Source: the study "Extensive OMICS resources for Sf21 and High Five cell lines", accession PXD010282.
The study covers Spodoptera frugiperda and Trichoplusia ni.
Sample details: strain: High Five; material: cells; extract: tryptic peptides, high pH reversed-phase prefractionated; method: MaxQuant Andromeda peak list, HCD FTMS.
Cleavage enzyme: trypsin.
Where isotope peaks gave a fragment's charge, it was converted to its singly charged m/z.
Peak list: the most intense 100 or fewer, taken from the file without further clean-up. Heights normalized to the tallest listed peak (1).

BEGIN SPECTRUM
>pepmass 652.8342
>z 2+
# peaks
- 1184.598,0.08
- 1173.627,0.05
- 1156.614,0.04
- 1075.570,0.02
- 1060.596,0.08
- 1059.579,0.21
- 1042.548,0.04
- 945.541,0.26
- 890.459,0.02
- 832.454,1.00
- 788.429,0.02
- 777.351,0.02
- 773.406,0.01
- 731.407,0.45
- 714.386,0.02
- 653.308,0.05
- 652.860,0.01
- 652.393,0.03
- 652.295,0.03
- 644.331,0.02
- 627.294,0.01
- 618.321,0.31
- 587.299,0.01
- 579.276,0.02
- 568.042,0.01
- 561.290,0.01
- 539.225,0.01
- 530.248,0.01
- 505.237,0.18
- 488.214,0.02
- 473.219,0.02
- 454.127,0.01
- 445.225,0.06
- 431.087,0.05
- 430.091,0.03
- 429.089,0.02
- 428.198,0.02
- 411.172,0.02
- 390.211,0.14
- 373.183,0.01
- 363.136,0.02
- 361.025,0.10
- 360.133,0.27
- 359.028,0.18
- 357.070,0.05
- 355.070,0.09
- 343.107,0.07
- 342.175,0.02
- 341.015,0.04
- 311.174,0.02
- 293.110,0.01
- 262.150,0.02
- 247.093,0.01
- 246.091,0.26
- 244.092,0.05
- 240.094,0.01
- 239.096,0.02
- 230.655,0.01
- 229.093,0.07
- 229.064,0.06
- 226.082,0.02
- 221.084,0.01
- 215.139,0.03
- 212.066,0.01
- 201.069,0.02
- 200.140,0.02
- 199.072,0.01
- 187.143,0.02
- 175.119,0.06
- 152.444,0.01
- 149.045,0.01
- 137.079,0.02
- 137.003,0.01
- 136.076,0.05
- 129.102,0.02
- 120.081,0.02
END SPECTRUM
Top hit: MNNLTLLDQSR [secure, 99%]
Theoretical neutral mass: 1303.6554 Da
Cleavages seen: 10 of 10
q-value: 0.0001
Species: Trichoplusia ni
Stretches of unproven order: none
Matched peaks:
mz,ion
175.119,y1
187.143,internal LT-CO
215.139,internal LT
229.064,b2-NH3
229.093,internal NN
244.092,internal DQ
246.091,b2
247.093,b2 isotope
262.150,y2
342.175,internal NNL
343.107,b3-NH3
360.133,b3
373.183,y3-NH3
390.211,y3
445.225,a4
473.219,b4
488.214,y4-NH3
505.237,y4
618.321,y5
644.331,precursor-NH3^2+
714.386,y6-NH3
731.407,y6
832.454,y7
945.541,y8
1042.548,y9-NH3
1059.579,y9
1173.627,y10